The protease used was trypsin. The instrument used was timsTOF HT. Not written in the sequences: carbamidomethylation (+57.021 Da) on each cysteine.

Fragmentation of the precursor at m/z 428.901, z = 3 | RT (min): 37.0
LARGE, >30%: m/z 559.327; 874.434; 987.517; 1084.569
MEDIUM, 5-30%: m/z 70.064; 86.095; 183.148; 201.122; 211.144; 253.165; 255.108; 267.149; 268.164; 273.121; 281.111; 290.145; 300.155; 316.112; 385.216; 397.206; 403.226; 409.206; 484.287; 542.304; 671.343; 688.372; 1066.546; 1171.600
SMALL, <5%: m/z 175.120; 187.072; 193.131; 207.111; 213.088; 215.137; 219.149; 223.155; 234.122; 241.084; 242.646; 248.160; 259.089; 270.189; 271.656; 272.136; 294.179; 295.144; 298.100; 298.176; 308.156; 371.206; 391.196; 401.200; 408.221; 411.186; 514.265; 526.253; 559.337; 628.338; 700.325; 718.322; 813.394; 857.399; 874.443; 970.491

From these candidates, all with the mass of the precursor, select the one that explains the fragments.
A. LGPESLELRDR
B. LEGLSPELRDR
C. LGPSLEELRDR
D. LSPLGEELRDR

Candidate D. Match counts for b and y ions: 7 for A, 6 for B, 7 for C and 11 for D.

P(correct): 0.99
Ions assigned:
70.064  imm. P
86.095  imm. L/I
175.120  y1
183.148  int PL-CO
187.072  int GE
201.122  b2
211.144  int PL
259.089  int EE
268.164  int PLG
270.189  int LR
271.656  y4-NH3(2+)
272.136  y2-H2O
273.121  y2-NH3
290.145  y2
298.100  int GEE-H2O
298.176  b3
300.155  int LGE
316.112  int GEE
385.216  int LRD
397.206  int PLGE
409.206  y6(2+)
542.304  y4-NH3
559.327  y4
671.343  y5-NH3
688.372  y5
857.399  y7-NH3
874.434  y7
970.491  y8-NH3
987.517  y8
1066.546  y9-H2O
1084.569  y9
1171.600  y10